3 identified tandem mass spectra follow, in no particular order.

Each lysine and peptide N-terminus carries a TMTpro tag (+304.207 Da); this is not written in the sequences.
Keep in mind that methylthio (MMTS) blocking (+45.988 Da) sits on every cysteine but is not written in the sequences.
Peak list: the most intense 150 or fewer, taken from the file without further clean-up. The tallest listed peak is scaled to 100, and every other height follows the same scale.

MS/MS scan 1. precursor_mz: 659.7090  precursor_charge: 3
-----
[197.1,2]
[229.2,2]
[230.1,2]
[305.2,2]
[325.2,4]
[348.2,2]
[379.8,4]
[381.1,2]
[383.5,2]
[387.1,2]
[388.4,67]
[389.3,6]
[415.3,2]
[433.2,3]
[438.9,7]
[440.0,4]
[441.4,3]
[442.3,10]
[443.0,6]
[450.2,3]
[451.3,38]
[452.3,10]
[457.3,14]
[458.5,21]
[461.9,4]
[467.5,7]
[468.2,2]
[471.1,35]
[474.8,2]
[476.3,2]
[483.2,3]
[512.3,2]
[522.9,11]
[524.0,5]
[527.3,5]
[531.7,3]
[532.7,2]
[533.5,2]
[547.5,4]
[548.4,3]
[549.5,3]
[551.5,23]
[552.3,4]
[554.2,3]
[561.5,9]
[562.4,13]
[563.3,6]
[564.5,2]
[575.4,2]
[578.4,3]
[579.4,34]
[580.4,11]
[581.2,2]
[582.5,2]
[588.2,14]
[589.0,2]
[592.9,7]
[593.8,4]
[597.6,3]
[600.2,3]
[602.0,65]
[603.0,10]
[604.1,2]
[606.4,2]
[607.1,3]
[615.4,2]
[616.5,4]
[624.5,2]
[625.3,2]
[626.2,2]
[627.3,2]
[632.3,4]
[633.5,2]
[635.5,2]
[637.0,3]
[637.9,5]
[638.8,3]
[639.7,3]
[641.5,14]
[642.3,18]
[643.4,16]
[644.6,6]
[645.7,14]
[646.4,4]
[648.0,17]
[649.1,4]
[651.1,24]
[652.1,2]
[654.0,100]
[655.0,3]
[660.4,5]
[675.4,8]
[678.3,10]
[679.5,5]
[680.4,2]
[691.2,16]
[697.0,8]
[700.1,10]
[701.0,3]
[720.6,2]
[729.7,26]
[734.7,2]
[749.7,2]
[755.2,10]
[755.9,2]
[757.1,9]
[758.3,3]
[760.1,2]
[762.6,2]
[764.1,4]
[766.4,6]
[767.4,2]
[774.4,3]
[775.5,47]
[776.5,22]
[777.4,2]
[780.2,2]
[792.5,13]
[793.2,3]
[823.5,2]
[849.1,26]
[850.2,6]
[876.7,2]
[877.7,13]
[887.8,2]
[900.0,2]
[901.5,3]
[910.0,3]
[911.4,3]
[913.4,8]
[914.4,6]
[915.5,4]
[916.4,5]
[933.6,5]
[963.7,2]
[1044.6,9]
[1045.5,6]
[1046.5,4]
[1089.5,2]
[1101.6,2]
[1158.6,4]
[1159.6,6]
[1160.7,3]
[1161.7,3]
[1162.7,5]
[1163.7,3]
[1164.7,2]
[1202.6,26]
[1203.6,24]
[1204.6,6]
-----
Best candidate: NIYAFMGTPVQK
Confidence: 99%
PTMs: only the fixed ones
Precursor mass error: +0.1 ppm
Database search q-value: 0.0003
Observed mass: 1976.105 Da
Marked peaks: 451.3 y1; 579.4 y2; 775.5 y4; 388.4 y4^2; 876.7 y5; 933.6 y6; 642.3 y9^2; 766.4 b4; 913.4 b5; 457.3 b5^2; 1044.6 b6; 522.9 b6^2; 551.5 b7^2; 1202.6 b8; 602.0 b8^2; 700.1 b10^2; 562.4 y2-NH3; 458.5 y6-H2O^2; 641.5 b9-H2O^2; 678.3 y3 or b3-NH3; 654.0 precursor-H2O^3; 452.3 y1 M+1; 563.3 y2-NH3 M+1; 580.4 y2 M+1; 767.4 b4 M+1; 776.5 y4 M+1; 914.4 b5 M+1; 1045.5 b6 M+1; 1203.6 b8 M+1

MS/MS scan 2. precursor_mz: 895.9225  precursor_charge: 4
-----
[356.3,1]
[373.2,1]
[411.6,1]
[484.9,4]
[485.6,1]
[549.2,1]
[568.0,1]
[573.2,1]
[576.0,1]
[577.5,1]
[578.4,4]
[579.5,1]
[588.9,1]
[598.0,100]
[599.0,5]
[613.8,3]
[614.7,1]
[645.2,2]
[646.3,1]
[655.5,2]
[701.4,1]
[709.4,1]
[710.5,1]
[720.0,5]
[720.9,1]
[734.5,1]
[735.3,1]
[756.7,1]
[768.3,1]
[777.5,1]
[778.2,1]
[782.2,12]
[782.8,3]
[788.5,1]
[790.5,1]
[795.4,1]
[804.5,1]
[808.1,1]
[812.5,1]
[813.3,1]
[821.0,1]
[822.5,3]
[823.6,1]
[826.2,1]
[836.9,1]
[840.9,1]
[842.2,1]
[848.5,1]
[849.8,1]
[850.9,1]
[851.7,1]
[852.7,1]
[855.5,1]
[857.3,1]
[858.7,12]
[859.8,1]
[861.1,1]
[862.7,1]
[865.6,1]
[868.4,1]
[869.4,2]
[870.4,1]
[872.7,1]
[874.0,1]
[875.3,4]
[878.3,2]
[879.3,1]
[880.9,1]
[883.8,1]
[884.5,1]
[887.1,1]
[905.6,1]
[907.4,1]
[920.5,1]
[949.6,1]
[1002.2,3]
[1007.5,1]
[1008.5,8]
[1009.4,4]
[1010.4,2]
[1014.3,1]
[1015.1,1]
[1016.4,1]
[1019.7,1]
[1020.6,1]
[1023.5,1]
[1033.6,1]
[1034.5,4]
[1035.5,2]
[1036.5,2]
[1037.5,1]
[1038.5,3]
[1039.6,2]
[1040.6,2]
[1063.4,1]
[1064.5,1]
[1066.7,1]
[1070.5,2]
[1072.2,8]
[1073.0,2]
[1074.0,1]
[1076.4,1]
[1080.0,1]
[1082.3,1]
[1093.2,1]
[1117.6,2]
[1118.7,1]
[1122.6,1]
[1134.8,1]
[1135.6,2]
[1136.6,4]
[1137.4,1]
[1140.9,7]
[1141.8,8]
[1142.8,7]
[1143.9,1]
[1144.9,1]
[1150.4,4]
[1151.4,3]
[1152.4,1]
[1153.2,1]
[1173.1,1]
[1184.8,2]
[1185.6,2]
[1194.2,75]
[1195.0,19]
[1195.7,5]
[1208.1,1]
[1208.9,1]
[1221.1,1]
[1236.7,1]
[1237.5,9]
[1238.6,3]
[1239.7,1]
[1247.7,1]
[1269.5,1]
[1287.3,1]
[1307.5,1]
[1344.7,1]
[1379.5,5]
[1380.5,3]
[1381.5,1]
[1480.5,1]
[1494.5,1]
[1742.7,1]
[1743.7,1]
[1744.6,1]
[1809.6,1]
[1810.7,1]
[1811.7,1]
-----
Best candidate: GTDMLADGGDGGEFDREDEDPEYKPTR
Confidence: 90%
PTMs: only the fixed ones
Precursor mass error: +1.5 ppm
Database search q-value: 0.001
Observed mass: 3579.661 Da
Marked peaks: 484.9 y5^2; 598.0 y7^2; 720.0 y9^2; 782.2 y17^3; 858.7 y20^3; 578.4 b3; 822.5 b5; 1008.5 b7; 1237.5 b10; 1072.2 b18^2; 1136.6 b19^2; 1194.2 b20^2; 875.3 b6-H2O; 579.5 b3 M+1; 823.6 b5 M+1; 1009.4 b7 M+1; 1238.6 b10 M+1

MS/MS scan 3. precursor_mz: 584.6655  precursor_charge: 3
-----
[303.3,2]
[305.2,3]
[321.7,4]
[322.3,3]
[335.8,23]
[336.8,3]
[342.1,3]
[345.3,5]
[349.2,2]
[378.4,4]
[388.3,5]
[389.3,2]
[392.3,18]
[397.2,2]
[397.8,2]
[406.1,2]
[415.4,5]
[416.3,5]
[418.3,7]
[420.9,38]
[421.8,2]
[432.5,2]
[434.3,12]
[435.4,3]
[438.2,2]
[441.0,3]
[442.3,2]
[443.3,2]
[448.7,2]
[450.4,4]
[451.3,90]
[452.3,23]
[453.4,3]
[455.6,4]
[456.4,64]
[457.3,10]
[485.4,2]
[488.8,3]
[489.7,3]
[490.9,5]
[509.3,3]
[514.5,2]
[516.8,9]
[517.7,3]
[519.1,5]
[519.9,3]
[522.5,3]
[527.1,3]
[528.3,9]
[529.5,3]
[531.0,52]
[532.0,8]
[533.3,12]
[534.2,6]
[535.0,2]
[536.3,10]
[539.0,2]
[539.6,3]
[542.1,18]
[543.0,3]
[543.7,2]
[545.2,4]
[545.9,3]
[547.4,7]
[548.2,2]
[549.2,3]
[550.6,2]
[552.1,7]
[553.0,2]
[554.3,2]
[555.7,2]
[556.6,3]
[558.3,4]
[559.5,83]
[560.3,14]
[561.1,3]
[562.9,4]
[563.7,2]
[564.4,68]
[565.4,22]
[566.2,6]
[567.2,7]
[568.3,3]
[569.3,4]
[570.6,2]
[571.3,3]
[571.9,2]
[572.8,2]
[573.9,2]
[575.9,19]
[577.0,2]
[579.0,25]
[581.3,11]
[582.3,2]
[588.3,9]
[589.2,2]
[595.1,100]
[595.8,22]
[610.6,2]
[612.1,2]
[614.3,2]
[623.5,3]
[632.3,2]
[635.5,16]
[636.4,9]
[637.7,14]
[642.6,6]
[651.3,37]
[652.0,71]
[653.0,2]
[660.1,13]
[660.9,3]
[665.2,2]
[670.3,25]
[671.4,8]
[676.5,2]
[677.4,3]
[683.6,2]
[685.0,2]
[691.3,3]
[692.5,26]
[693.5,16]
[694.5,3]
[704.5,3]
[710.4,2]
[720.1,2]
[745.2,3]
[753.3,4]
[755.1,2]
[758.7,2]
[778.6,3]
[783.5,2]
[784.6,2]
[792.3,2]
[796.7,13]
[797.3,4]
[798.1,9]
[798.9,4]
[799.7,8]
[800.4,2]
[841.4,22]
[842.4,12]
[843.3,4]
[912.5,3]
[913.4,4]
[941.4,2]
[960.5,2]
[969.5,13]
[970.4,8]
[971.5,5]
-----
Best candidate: EVHLGACGALK
Confidence: 99%
PTMs: only the fixed ones
Precursor mass error: +1.6 ppm
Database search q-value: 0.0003
Observed mass: 1750.975 Da
Marked peaks: 451.3 y1; 564.4 y2; 635.5 y3; 692.5 y4; 841.4 y5; 912.5 y6; 969.5 y7; 542.1 y8^2; 660.1 y10^2; 434.3 b1; 533.3 b2; 670.3 b3; 335.8 b3^2; 392.3 b4^2; 420.9 b5^2; 456.4 b6^2; 531.0 b7^2; 559.5 b8^2; 595.1 b9^2; 651.3 b10^2; 435.4 b1 M+1; 452.3 y1 M+1; 534.2 b2 M+1; 565.4 y2 M+1; 671.4 b3 M+1; 693.5 y4 M+1; 842.4 y5 M+1; 970.4 y7 M+1

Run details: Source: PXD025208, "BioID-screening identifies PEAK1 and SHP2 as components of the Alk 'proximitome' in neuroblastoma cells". Sample from Homo sapiens. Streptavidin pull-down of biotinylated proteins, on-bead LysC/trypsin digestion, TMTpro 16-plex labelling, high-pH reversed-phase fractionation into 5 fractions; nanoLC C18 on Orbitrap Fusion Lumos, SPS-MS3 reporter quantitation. Sample conditions: strain: neuroblastoma cell line expressing inducible ALK-BirA*; material: cells; extract: streptavidin pull-down of biotinylated proteins. Proteins were digested with trypsin. Acquired on Orbitrap Fusion Lumos with CID. MS2 resolution: low (0.5 m/z tolerance).